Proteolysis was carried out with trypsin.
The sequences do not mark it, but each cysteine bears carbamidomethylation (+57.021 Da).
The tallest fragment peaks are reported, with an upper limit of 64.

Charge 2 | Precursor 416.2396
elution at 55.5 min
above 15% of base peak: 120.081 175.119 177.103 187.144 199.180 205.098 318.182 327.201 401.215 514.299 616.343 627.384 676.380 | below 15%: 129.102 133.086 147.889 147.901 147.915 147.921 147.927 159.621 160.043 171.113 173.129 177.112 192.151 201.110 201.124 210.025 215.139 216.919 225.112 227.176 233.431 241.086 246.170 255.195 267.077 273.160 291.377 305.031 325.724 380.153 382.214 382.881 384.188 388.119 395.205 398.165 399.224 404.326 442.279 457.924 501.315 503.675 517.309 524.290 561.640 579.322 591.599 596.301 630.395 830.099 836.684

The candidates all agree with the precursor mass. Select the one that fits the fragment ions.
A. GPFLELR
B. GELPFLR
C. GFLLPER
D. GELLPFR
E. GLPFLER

GFLLPER, choice C. Tally of matched b and y ions: 1 for A, 1 for B, 6 for C, 1 for D and 2 for E.

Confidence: 90%
Fragment matches:
| m/z | ion |
|---|---|
| 120.081 | imm(F) |
| 175.119 | y1 |
| 177.103 | a2 |
| 199.180 | int(LL-CO) |
| 205.098 | b2 |
| 227.176 | int(LL) |
| 318.182 | b3 |
| 384.188 | y3-NH3 |
| 401.215 | y3 |
| 514.299 | y4 |
| 627.384 | y5 |